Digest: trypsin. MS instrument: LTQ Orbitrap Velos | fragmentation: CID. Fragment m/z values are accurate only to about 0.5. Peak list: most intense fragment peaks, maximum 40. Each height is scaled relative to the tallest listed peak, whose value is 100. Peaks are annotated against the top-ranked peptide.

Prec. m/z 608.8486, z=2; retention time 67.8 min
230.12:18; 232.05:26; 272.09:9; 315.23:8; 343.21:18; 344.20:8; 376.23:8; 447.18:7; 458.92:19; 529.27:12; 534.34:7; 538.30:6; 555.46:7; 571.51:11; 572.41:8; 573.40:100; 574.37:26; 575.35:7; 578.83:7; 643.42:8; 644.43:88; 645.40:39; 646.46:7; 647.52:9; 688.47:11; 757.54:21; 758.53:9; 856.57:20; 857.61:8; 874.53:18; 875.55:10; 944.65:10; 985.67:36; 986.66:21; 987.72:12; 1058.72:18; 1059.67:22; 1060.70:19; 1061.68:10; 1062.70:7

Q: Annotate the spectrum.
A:
573.40 → y5+
644.43 → b3+
645.40 → b3+ isotope
985.67 → b6+
574.37 → y5+ isotope
757.54 → b4+
986.66 → b6+ isotope
856.57 → b5+
874.53 → y7+
343.21 → b1+ or y3-H2O+
529.27 → b2+
688.47 → y6+
875.55 → y7+ isotope
758.53 → b4+ isotope
315.23 → a1+
857.61 → b5+ isotope
555.46 → y5-H2O+

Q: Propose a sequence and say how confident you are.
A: (tmt)-LWDLVEGR 99%

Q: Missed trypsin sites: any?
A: None were missed.

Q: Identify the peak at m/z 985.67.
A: m/z 985.67 is identified as b6+, representing the first 6 residues (LWDLVE), charge 1+.

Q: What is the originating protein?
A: Uncharacterized protein (PECAL_4P16330, A0A8J2SPN3), residues 148 to 155; the same sequence is also encoded elsewhere (other genes: 1).